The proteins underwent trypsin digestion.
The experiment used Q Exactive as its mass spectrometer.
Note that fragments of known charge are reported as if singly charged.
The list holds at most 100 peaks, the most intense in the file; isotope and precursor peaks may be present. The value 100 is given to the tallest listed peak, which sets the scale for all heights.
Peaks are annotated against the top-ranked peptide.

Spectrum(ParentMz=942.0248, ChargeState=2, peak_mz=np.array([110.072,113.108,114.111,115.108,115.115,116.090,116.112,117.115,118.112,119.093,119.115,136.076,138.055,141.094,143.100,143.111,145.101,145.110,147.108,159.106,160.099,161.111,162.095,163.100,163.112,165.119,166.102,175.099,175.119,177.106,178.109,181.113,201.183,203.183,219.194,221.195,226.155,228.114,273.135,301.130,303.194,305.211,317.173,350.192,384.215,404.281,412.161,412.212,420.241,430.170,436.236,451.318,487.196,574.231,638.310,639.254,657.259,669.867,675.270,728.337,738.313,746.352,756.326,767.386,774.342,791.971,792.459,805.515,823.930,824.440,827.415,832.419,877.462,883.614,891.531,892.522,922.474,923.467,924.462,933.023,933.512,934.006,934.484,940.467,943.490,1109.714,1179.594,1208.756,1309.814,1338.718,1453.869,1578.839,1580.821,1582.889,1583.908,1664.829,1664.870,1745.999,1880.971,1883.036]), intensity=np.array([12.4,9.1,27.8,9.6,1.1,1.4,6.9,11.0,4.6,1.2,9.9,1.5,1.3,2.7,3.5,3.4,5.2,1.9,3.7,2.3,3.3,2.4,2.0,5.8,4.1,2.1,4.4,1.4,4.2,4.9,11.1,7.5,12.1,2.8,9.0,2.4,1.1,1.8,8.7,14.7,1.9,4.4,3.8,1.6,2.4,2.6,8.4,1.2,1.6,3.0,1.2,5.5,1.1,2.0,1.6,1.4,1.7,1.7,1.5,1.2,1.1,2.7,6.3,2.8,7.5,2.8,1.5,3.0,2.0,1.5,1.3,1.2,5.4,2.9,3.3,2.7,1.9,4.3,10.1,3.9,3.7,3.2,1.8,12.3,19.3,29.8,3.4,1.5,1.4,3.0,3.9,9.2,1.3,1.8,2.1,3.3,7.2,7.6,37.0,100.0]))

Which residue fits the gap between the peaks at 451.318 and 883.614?
Difference 432.296, in line with lysine (K) with an iTRAQ 8-plex tag (residue mass 432.300).

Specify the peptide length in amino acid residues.
The peptide has 11 residues.

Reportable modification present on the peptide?
Yes, the following: an iTRAQ 8-plex tag on K10 and an iTRAQ 8-plex tag on K11.

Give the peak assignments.
110.07 (imm(H)) | 113.11 (tag reporter) | 114.11 (tag reporter) | 115.11 (tag reporter) | 115.12 (tag reporter) | 116.11 (tag reporter) | 117.12 (tag reporter) | 118.11 (tag reporter) | 119.12 (tag reporter) | 136.08 (imm(Y)) | 273.14 (a2) | 301.13 (b2) | 305.21 (cleaved tag) | 412.16 (b3-H2O) | 430.17 (b3) | 451.32 (y1) | 487.20 (b4) | 574.23 (b5) | 657.26 (b6-H2O) | 675.27 (b6) | 746.35 (a7) | 756.33 (b7-H2O) | 774.34 (b7) | 791.97 (y9 2+) | 883.61 (y2) | 933.02 (precursor-H2O 2+) | 933.51 (precursor-NH3 2+) | 934.01 (precursor-NH3 2+ iso1) | 1109.71 (y4) | 1309.81 (y6) | 1453.87 (y8) | 1746.00 (y10)

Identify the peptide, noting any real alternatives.
1. HYEGSTVPEK[iTRAQ8plex]K[iTRAQ8plex] (confidence 99%)

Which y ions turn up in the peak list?
y1, y2, y4, y6, y8, y9 and y10.

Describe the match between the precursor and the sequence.
Compared with the calculated m/z (942.0278), the error amounts to -3.2 ppm.